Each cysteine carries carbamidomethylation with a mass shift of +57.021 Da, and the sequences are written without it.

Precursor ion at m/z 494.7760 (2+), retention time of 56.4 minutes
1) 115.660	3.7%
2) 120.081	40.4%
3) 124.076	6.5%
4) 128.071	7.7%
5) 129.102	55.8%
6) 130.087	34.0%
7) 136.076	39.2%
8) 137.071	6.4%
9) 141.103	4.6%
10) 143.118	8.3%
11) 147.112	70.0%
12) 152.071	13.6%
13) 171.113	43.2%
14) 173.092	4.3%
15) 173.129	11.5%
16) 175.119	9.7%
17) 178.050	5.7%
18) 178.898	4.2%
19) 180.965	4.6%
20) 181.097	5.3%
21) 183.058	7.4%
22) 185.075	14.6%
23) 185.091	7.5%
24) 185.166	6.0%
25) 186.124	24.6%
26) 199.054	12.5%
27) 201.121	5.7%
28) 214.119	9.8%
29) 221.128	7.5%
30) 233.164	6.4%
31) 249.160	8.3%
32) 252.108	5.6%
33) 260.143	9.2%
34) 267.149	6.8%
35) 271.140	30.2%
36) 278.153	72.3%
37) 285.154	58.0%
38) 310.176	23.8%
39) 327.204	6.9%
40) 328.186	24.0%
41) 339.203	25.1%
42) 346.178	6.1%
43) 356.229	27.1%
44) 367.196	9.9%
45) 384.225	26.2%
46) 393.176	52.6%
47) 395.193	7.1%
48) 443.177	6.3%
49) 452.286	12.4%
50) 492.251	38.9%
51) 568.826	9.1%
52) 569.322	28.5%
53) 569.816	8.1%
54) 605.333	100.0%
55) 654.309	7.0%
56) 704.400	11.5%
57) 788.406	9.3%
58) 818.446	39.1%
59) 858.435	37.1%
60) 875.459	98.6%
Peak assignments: 147.112 is y1 +K, 278.153 is y2 +M, 393.176 is y3 +D, 492.251 is y4 +V, 605.333 is y5 +L, 704.400 is y6 +V, 818.446 is y7 +N, 875.459 is y8 +G, 171.113 is b2 +LG, 285.154 is b3 +N, 384.225 is b4 +V, 129.102 is y1-18, 130.087 is y1-17, 260.143 is y2-18, 858.435 is y8-17, 267.149 is b3-18, 367.196 is b4-17, 143.118 is a2, 356.229 is a4, 186.124 is internal-NV-28, 214.119 is internal-NV, 271.140 is internal-GNV, 327.204 is internal-NVL, 328.186 is internal-LVD
Best match: LGNVLVDMK
Posterior probability: 0.99
Alternative assignments: nothing close
Mods: none
Error: -4.9 ppm
Bond coverage: 8 of 8
Protein match: Multivesicular body subunit 12B (MVB12B, Q9H7P6)
Protein positions: 107-115

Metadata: Sample species: Homo sapiens. The fragments were produced by HCD.